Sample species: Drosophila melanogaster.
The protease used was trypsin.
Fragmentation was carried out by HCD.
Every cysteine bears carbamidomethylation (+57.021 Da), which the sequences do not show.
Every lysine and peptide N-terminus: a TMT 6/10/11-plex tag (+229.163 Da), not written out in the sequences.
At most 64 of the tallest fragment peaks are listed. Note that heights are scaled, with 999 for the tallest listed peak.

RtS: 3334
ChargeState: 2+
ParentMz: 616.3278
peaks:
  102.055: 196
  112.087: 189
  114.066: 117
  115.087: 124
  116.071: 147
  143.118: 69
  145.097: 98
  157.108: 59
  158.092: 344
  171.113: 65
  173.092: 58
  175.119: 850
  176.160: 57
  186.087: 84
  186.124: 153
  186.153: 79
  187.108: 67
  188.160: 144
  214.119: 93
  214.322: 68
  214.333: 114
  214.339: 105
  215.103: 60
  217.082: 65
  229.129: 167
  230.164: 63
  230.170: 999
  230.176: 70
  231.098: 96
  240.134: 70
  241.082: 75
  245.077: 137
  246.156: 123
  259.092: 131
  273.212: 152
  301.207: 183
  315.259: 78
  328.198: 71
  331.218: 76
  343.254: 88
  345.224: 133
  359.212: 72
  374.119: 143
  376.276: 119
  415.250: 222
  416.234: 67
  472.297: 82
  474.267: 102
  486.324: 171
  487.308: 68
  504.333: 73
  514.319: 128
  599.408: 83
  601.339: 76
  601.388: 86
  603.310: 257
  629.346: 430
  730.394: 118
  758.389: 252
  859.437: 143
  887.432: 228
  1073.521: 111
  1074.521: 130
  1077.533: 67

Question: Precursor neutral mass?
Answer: Take the m/z, subtract 1.00728, multiply what remains by 2, and you get 1230.641 Da.

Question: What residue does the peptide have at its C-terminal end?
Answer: R = arginine.

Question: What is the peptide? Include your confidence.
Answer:
* ANVDEEVAR, 0.99

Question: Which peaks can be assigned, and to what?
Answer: whole tag 230.170 | y1+ 175.119 | b4+ 629.346 | y1-NH3+ 158.092 | y5+ 603.310 | b5+ 758.389 | b6+ 887.432 | b2+ 415.250 | immonium E 102.055 | immonium R-NH3 112.087 | b1+ 301.207 | a3+ 486.324 | y2-NH3+ 229.129 | internal-NV-CO 186.124 | a1+ 273.212 | a6+ 859.437 | internal-DEE 374.119 | internal-DE 245.077 | y3+ 345.224 | internal-EE 259.092 | b3+ 514.319 | y2+ 246.156 | a5+ 730.394 | y4+ 474.267 | internal-EE-CO 231.098 | internal-NV 214.119 | internal-EE-H2O 241.082 | y3-NH3+ 328.198 | internal-VA-CO 143.118 | internal-VD-CO 187.108 | internal-DE-CO 217.082 | internal-VA 171.113 | internal-VD 215.103 | y1-H2O+ 157.108

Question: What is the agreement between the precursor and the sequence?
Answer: Theory gives m/z 616.3276; the error is then +0.3 ppm.